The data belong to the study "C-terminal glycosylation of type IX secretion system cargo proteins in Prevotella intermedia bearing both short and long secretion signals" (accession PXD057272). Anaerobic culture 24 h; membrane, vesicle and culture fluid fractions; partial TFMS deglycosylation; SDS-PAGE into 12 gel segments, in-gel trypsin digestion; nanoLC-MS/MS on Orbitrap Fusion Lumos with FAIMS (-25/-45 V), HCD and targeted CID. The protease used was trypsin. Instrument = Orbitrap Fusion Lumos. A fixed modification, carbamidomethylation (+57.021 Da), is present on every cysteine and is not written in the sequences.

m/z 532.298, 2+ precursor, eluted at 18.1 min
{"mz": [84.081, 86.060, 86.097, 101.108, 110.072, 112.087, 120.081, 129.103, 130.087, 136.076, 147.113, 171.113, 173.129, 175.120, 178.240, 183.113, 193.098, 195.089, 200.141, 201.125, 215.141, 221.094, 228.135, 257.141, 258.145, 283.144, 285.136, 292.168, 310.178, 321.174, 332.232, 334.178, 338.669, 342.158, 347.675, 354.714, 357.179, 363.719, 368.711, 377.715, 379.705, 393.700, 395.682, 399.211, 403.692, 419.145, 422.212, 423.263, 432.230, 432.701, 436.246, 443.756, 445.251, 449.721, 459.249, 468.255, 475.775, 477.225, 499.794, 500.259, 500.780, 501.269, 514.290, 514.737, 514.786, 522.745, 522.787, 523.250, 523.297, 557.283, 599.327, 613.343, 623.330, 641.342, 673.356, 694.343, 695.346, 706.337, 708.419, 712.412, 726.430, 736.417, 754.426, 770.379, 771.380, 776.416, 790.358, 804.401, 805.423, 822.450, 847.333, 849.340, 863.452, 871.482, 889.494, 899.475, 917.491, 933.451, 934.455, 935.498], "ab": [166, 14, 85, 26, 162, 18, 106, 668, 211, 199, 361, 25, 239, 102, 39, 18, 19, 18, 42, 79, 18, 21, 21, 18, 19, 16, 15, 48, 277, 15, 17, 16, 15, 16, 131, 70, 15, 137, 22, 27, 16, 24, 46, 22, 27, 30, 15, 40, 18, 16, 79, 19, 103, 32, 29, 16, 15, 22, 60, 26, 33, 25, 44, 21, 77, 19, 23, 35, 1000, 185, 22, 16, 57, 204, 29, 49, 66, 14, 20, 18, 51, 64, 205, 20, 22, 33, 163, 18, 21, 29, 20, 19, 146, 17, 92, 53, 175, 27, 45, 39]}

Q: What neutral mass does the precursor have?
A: A neutral mass of 1062.581 Da follows from (m/z − 1.00728) × 2.

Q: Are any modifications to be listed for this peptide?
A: Yes, report acetylation on the N-terminus.

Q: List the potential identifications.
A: {"(+42.01)-AKRNEIYK": "very strong"}

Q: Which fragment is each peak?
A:
immonium K-NH3 84.081
a1+ 86.060
immonium L/I 86.097
immonium K 101.108
immonium R-NH3 112.087
y1-H2O+ 129.103
y1-NH3+ 130.087
immonium Y 136.076
y1+ 147.113
y2-H2O+ 292.168
y2+ 310.178
b5++ 321.174
NEI internal 357.179
b6-H2O++ 368.711
b6++ 377.715
y3+ 423.263
b7++ 459.249
y7++ 475.775
prec-H2O++ 523.297
a5+ 613.343
b5-H2O+ 623.330
b5+ 641.342
a6+ 726.430
b6-H2O+ 736.417
b6+ 754.426
y6-NH3+ 805.423
y6+ 822.450
a7+ 889.494
b7-H2O+ 899.475
b7+ 917.491
Likely co-fragmented peptide: YGFHGTSHR, 2+, precursor 531.25. Ions: y1+ 175.120, b2+ 221.094, y3+ 399.211, y4+ 500.259, y5+ 557.283, y6+ 694.343